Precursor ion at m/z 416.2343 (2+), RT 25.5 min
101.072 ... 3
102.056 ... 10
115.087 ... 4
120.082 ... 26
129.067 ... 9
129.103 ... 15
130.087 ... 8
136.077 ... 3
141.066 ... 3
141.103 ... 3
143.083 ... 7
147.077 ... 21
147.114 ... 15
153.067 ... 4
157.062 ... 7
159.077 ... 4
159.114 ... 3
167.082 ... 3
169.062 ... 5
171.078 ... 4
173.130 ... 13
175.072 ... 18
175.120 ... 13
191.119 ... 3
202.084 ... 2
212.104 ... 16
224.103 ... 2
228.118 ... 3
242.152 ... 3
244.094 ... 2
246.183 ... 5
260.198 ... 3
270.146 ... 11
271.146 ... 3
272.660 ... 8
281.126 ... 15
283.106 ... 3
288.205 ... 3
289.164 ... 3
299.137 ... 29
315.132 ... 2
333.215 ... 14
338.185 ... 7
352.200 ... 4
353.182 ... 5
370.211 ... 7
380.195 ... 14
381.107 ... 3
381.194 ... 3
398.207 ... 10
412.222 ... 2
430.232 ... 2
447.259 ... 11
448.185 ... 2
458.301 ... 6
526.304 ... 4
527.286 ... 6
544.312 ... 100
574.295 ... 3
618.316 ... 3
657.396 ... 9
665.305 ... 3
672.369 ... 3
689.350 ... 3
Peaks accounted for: 147.114 y1+ +K; 246.183 y2+ +V; 333.215 y3+ +S; 447.259 y4+ +N; 544.312 y5+ +P; 272.660 y5++; 657.396 y6+ +I; 175.072 b2+ +SS; 129.103 y1-H2O+; 130.087 y1-NH3+; 430.232 y4-NH3+; 526.304 y5-H2O+; 527.286 y5-NH3+; 157.062 b2-H2O+; 270.146 b3-H2O+; 147.077 a2+; 202.084 int(NS); 212.104 int(PN); 281.126 int(PNS-H2O); 299.137 int(PNS); 398.207 int(PNSV); 412.222 int(SIPN)
Peptide call: SSIPNSVK [99%]
Modifications: none | Backbone bonds with an ion: 6 of 7 | Protein match: Cytochrome b-c1 complex subunit 2, mitochondrial (QCR2, P83782) | Species: Candida albicans | Precursor neutral mass: 830.454 Da

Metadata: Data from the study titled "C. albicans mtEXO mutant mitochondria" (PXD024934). The biological source of the sample is Candida albicans. Conditions of this sample: material: isolated mitochondria; extract: FASP trypsin digest. Proteolytic enzyme: trypsin. Peptides were fragmented with HCD and the spectra were recorded on LTQ Orbitrap Elite.